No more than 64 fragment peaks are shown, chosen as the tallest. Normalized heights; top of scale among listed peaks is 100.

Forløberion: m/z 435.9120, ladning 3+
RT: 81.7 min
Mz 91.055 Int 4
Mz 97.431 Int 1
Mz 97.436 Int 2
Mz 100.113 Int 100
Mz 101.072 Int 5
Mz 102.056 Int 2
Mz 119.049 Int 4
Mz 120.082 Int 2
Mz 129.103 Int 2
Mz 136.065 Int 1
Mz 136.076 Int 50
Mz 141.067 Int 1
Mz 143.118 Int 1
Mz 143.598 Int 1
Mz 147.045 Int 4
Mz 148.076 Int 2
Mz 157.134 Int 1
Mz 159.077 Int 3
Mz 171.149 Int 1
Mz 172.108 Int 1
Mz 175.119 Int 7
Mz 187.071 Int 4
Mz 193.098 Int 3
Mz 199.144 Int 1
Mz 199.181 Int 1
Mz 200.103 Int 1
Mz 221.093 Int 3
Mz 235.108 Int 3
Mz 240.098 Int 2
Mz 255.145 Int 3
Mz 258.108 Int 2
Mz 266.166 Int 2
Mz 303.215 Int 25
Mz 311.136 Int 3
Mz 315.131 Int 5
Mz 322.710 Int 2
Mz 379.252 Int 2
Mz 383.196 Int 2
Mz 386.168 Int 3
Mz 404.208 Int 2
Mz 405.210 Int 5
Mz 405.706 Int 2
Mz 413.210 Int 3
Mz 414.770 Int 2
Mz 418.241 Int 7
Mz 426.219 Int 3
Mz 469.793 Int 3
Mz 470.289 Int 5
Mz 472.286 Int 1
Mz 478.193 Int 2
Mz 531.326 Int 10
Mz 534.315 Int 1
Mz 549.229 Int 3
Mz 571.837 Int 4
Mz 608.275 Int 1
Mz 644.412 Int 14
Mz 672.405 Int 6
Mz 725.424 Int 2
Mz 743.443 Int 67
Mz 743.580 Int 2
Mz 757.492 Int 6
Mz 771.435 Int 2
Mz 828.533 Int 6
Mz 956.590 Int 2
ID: YGEQALLIDKR 0.99
PTMs: none
Elemental formula: C58H96N16O18
Monoisotopic mass: 1304.7089 Da
Precursor error: +4.1 ppm
Bond coverage: 10 of 10
Species: Mus musculus
Measured neutral mass: 1304.714 Da
Peak labels:
mz,ion
101.07,imm. Q
102.06,imm. E
136.08,imm. Y
143.60,y2-NH3++
175.12,y1
193.10,a2
221.09,b2
266.17,y4++
303.22,y2
315.13,int(GEQ)
322.71,y5++
379.25,y6++
386.17,int(GEQA)
414.77,y7++
418.24,y3
469.79,y8-H2O++
470.29,y8-NH3++
478.19,b4
531.33,y4
534.32,y9-H2O++
549.23,b5
571.84,y10++
644.41,y5
757.49,y6
828.53,y7
956.59,y8

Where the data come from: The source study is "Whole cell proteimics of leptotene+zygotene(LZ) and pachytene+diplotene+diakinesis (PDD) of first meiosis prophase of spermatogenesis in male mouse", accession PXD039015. The specimen is from Mus musculus. The protease here was trypsin. How were the spectra acquired? On Q Exactive Plus, using HCD.